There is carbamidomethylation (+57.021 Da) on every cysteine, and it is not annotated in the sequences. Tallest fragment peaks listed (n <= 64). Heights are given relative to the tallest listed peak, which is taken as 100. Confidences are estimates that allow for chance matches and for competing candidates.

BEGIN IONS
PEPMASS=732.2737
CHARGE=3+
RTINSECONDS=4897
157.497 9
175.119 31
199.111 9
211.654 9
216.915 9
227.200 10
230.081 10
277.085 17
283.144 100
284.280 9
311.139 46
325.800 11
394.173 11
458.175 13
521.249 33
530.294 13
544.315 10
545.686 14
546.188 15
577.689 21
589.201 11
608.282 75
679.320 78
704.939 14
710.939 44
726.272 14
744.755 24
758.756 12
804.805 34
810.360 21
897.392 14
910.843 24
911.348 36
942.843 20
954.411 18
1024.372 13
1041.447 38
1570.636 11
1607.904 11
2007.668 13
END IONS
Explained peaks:
175.119,y1
277.085,int M(+15.99)E
283.144,a2
311.139,b2
394.173,b3-CH4SO
458.175,b3
521.249,y5
608.282,y6
679.320,y7
710.939,p-CH4SO^3
726.272,p-H2O^3
804.805,y16^2
810.360,y8
897.392,y9
910.843,y18-CH4SO^2
911.348,y18-CH4SO^2 13C
942.843,y18^2
954.411,y10
1024.372,y19^2
1041.447,y11
Putative IDs:
1. FYM(+15.99)EPETSDSGSMASGSMAR plus a calcium ion in place of two protons (+37.947 Da), site not determined (confidence 0.90)
Neutral mass: 2193.799 Da

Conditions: The specimen is from Arabidopsis thaliana. SDS-PAGE band excised, reduced (DTT), alkylated (iodoacetamide), in-gel trypsin digest; nanoLC C18 (Easy-nLC 1000) coupled to Q Exactive Plus, positive mode, DDA top10 HCD. Sample details: extract: in-gel trypsin digest. Protein digestion was performed with trypsin.